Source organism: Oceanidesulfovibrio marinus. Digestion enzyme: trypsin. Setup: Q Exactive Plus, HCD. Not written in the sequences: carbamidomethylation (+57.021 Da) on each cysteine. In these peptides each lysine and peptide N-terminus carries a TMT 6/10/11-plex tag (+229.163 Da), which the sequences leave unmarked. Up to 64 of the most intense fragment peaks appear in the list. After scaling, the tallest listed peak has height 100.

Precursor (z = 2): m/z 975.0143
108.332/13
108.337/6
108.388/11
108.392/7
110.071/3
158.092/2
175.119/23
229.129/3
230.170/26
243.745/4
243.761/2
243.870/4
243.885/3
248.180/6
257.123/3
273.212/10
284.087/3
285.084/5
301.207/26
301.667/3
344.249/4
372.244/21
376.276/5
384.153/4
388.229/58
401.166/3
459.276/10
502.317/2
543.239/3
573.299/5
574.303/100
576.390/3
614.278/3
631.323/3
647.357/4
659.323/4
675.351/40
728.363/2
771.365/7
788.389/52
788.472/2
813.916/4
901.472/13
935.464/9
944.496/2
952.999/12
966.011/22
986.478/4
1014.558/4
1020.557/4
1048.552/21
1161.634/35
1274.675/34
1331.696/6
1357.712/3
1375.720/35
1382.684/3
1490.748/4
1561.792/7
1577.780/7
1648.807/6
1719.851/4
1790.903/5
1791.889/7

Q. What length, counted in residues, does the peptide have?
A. 17 residues in total.

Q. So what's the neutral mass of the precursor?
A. 1948.014 Da, the result of (m/z minus 1.00728) times 2.

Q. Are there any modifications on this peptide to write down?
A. Negative.

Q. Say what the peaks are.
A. 158.092 y1-17; 175.119 y1; 229.129 y2-17; 230.170 cleaved tag; 273.212 a1; 301.207 b1; 344.249 a2; 372.244 b2; 388.229 y4; 401.166 internal SDTP; 459.276 b3; 543.239 internal PTSDAA; 574.303 b4; 647.357 a5; 675.351 b5; 771.365 y8-17; 788.389 y8; 901.472 y9; 935.464 b7; 966.011 precursor-18(2+); 1014.558 y10; 1020.557 a8; 1048.552 b8; 1161.634 b9; 1274.675 y12; 1357.712 y13-18; 1375.720 y13; 1490.748 y14; 1561.792 b13; 1577.780 y15; 1648.807 y16

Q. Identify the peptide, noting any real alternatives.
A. AASDTPYLIPTSDAAAR
Estimated confidence: confident